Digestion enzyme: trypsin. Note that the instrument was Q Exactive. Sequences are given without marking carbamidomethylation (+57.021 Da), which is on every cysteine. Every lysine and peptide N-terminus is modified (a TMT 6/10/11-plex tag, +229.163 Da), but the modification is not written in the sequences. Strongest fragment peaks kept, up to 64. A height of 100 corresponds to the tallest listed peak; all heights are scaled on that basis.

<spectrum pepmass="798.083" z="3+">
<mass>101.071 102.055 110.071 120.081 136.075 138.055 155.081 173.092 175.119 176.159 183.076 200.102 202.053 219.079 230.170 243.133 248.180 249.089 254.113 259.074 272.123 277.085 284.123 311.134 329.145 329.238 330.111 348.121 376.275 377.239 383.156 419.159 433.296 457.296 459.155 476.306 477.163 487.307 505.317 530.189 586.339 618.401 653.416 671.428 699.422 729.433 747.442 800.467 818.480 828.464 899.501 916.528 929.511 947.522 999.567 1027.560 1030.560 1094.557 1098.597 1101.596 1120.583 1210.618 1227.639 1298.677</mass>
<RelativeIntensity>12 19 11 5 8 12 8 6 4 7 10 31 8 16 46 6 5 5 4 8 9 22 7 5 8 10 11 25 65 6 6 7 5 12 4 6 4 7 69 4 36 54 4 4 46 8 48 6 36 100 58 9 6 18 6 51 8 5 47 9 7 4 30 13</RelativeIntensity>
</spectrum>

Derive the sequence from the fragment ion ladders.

The neutral mass of the precursor (m/z 798.083, 3+) is 2391.227 Da.

y ions: C-terminus first, starting mass water plus a proton (19.018):
y1 376.275: +357.257 = K(+229.16)
y2 505.317: +129.042 = E
y3 618.401: +113.084 = L/I
y4 747.442: +129.041 = E
y5 818.480: +71.038 = A
y6 947.522: +129.042 = E
y7 1094.557: +147.035 = M(+15.99)
Subtracting the last y ion from MH+: 1297.68 = a gap of unknown composition

b ions: N-terminus first, starting mass one proton (1.007):
b1 329.238: +328.231 = V with the terminal +229.16
b2 457.296: +128.058 = Q
b3 586.339: +129.043 = E
b4 699.422: +113.083 = L/I
b5 828.464: +129.042 = E
b6 899.501: +71.037 = A
b7 1027.560: +128.059 = Q
b8 1098.597: +71.037 = A
b9 1227.639: +129.042 = E
b10 1298.677: +71.038 = A

The matched sequence, VQELEAQAEAM[+15.9949]EAELEK, has a theoretical mass of 2391.225 Da. The ladders do not distinguish L from I.

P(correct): 0.99
Ions assigned: 376.275 [y1], 505.317 [y2], 618.401 [y3], 747.442 [y4], 818.480 [y5], 947.522 [y6], 1094.557 [y7], 329.238 [b1], 457.296 [b2], 586.339 [b3], 699.422 [b4], 828.464 [b5], 899.501 [b6], 1027.560 [b7], 1098.597 [b8], 1227.639 [b9], 1298.677 [b10], 487.307 [y2-H2O], 729.433 [y4-H2O], 800.467 [y5-H2O], 929.511 [y6-H2O], 1030.560 [y7-CH4SO], 1101.596 [y8-CH4SO], 1210.618 [b9-NH3], 671.428 [a4], 999.567 [a7], 200.102 [internal AQ], 219.079 [internal AM[+15.9949]], 243.133 [internal EL], 249.089 [internal M[+15.9949]E-CO], 254.113 [internal AEA-H2O], 259.074 [internal M[+15.9949]E-H2O], 272.123 [internal AEA], 277.085 [internal M[+15.9949]E], 311.134 [internal EAQ-H2O], 329.145 [internal EAQ], 330.111 [internal EAM[+15.9949]-H2O], 348.121 [internal EAM[+15.9949]], 419.159 [internal AEAM[+15.9949]], 477.163 [internal EAM[+15.9949]E], 101.071 [Q immonium], 102.055 [E immonium], 230.170 [intact tag]